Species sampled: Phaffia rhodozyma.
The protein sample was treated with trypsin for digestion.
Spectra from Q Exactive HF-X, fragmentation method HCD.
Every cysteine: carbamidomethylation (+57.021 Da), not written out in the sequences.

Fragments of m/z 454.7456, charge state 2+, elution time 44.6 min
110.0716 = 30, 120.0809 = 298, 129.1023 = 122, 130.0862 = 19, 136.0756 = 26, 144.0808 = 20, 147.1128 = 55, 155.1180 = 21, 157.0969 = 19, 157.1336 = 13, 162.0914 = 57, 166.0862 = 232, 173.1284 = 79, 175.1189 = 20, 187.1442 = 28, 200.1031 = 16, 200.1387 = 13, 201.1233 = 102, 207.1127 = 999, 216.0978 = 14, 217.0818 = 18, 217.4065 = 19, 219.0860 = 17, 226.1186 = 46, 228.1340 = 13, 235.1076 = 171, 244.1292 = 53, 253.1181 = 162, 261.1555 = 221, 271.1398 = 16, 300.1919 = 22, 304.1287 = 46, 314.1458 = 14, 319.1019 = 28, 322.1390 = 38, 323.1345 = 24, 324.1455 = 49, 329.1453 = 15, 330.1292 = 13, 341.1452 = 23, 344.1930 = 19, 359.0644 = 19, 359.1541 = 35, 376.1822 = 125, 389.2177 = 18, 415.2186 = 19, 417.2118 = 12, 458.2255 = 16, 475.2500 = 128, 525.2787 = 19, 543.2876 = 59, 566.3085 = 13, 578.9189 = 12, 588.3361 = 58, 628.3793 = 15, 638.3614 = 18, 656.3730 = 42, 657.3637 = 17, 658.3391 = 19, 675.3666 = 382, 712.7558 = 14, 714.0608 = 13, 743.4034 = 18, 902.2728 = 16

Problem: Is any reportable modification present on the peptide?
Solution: Yes. To be listed: a diglycine remnant of ubiquitin on K2.

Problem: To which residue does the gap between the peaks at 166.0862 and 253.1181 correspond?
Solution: A difference of 87.0319 is observed; it matches serine (S), residue mass 87.0320.

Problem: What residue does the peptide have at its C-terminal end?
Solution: Phenylalanine, written F.

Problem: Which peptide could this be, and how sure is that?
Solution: TK(gg)GAAISF (0.98)

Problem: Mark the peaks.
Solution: Imm-F = 120.0809; y1+ = 166.0862; int(GAA) = 200.1031; y2-H2O+ = 235.1076; y2+ = 253.1181; b2+ = 344.1930; b5-H2O+ = 525.2787; b5+ = 543.2876; a6+ = 628.3793; b6-H2O+ = 638.3614; b6+ = 656.3730; b7+ = 743.4034
Likely also present: SFSLVDNK (2+), giving y1+ = 147.1128; y2+ = 261.1555; b3+ = 322.1390; y3+ = 376.1822; y4+ = 475.2500; y5+ = 588.3361; y6+ = 675.3666